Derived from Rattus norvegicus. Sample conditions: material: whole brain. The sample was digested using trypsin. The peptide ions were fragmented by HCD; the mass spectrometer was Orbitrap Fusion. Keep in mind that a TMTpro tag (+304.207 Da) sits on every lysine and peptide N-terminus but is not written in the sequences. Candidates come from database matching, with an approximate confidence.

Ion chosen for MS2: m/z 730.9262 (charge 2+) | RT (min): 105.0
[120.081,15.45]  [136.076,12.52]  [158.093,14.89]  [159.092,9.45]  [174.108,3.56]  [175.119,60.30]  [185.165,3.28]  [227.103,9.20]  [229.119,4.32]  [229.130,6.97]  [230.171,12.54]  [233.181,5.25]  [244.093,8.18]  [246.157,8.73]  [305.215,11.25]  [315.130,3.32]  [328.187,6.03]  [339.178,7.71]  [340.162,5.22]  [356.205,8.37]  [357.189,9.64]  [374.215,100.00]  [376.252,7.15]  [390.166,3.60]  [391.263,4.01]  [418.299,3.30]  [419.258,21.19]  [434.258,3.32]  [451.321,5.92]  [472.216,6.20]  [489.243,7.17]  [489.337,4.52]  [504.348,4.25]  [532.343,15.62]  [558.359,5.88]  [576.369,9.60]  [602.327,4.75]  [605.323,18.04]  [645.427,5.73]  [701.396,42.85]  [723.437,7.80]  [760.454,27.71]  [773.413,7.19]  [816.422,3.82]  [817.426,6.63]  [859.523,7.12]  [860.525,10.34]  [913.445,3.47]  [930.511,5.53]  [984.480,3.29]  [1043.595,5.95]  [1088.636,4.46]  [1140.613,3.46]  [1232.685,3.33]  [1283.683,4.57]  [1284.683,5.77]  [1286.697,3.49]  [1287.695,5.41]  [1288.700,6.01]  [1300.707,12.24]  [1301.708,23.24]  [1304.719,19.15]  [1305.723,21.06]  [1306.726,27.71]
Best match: NLLDVIDQAR
Probability: 99%
Molecular formula: C57[13C]7H110N16[15N]2O20
Matched intensity: 54%
Cleavages seen: 9 of 9
From protein: Focal adhesion kinase 1 (Ptk2, O35346)
Location: 1036-1045
Taxon: Rattus norvegicus
Neutral mass: 1459.838 Da
Order taken from the database: none
Peak assignments:
m/z 158.093: y1-NH3
m/z 175.119: y1
m/z 229.119: int. LD
m/z 229.130: y2-NH3
m/z 244.093: int. DQ
m/z 246.157: y2
m/z 305.215: whole tag
m/z 315.130: int. DQA
m/z 328.187: int. LDV
m/z 356.205: y3-H2O
m/z 357.189: y3-NH3
m/z 374.215: y3
m/z 391.263: a1
m/z 419.258: b1
m/z 472.216: y4-NH3
m/z 489.243: y4
m/z 504.348: a2
m/z 532.343: b2
m/z 602.327: y5
m/z 645.427: b3
m/z 701.396: y6
m/z 760.454: b4
m/z 816.422: y7
m/z 859.523: b5